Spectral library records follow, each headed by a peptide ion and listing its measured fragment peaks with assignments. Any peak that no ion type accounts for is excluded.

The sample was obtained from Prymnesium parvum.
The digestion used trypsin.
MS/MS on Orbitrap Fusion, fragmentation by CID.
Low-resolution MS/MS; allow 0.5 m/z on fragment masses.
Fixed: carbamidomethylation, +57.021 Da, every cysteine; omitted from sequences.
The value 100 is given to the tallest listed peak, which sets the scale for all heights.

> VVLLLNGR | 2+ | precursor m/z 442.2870
171.1 29 a(2)
175.2 7 y(1)
199.2 48 b(2)
232.0 4 y(2)
312.2 31 b(3)
343.2 11 y(6)++
346.2 20 y(3)
425.3 32 b(4)
426.3 8 b(4) iso1
433.2 24 parent-H2O++
459.3 44 y(4)
538.4 15 b(5)
572.4 54 y(5)
573.3 8 y(5) iso1
635.4 7 b(6)-NH3
652.4 6 b(6)
685.4 100 y(6)
Conf.: confident

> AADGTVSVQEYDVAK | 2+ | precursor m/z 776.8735
258.2 3 b(3)
317.2 7 y(3)
398.2 9 b(5)-H2O
416.2 9 b(5)
432.2 13 y(4)
497.2 43 b(6)-H2O
515.2 22 b(6)
516.2 4 b(6) iso1
584.3 11 b(7)-H2O
595.3 13 y(5)
596.4 3 y(5) iso1
602.3 7 b(7)
683.4 16 b(8)-H2O
701.5 5 b(8)
706.0 10 y(13)++
724.4 21 y(6)
725.5 4 y(6) iso1
767.9 40 parent-H2O++
811.4 3 b(9)-H2O
829.3 5 b(9)
852.5 46 y(7)
853.4 17 y(7) iso1
940.5 3 b(10)-H2O
951.5 24 y(8)
952.5 6 y(8) iso1
958.4 5 b(10)
1038.6 100 y(9)
1039.6 44 y(9) iso1
1103.5 4 b(11)-H2O
1121.5 7 b(11)
1137.6 28 y(10)
1138.6 15 y(10) iso1
1236.5 5 b(12)
1238.6 4 y(11)
1295.8 3 y(12)
1317.7 6 b(13)-H2O
1335.6 7 b(13)
1336.6 7 b(13) iso1
1388.6 3 b(14)-H2O
1406.7 5 b(14)
1407.6 3 b(14) iso1
Conf.: confident

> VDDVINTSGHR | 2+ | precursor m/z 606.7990
215.1 11 b(2)
330.1 43 b(3)
369.2 19 y(3)
401.2 26 a(4)
429.2 19 b(4)
442.3 13 y(8)++
456.3 26 y(4)
499.7 22 y(9)++
542.3 46 b(5)
557.3 25 y(5)
597.8 100 parent-H2O++
671.4 91 y(6)
767.4 9 y(7)-NH3
784.4 70 y(7)
1010.5 10 a(10)
1038.4 16 b(10)
Conf.: confident

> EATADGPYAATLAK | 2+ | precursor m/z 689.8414
218.2 4 y(2)
284.1 14 b(3)-H2O
302.2 6 b(3)
331.3 5 y(3)
345.2 4 a(4)
355.1 18 b(4)-H2O
373.1 5 b(4)
432.3 19 y(4)
470.2 21 b(5)-H2O
488.2 20 b(5)
503.3 22 y(5)
527.2 13 b(6)-H2O
539.4 4 y(11)++
545.3 4 b(6)
574.4 13 y(6)
580.8 12 y(12)-H2O++
589.8 27 y(12)++
680.9 57 parent-H2O++
787.3 5 b(8)-H2O
834.6 46 y(8)
858.4 9 b(9)-H2O
876.4 3 b(9)
891.6 100 y(9)
929.4 6 b(10)-H2O
947.4 3 b(10)
988.6 5 y(10)-H2O
1006.5 61 y(10)
1030.5 3 b(11)-H2O
1048.4 2 b(11)
1077.7 13 y(11)
1143.5 3 b(12)-H2O
1160.6 3 y(12)-H2O
1178.6 12 y(12)
1214.7 6 b(13)-H2O
Conf.: confident

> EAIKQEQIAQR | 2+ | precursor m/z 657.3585
201.1 3 b(2)
303.3 3 y(2)
314.2 3 b(3)
374.3 12 y(3)
487.2 7 y(4)
500.8 21 y(8)++
557.4 7 y(9)++
570.3 3 b(5)
592.8 4 y(10)++
615.3 9 y(5)
648.3 100 parent-H2O++
699.4 3 b(6)
744.4 22 y(6)
872.5 31 y(7)
1000.5 11 y(8)
1139.5 4 b(10)
Conf.: confident

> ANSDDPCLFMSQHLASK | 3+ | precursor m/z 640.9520
186.1 5 b(2)
255.1 2 b(3)-H2O
371.1 8 b(4)-NH3
475.2 5 a(5)
485.2 2 b(5)-H2O
486.2 11 b(5)-NH3
487.2 2 b(5)-NH3 iso1
503.2 3 b(5)
524.8 4 y(9)++
573.3 11 y(15)-H2O+++ or y(10)-NH3++
634.9 11 parent-H2O+++
709.9 47 y(12)++
767.4 33 y(13)++
770.4 4 y(7)
824.9 26 y(14)++
855.4 3 b(8)-H2O
859.4 36 y(15)-H2O++
868.4 100 y(15)++
901.5 3 y(8)
925.4 3 y(16)++
Conf.: confident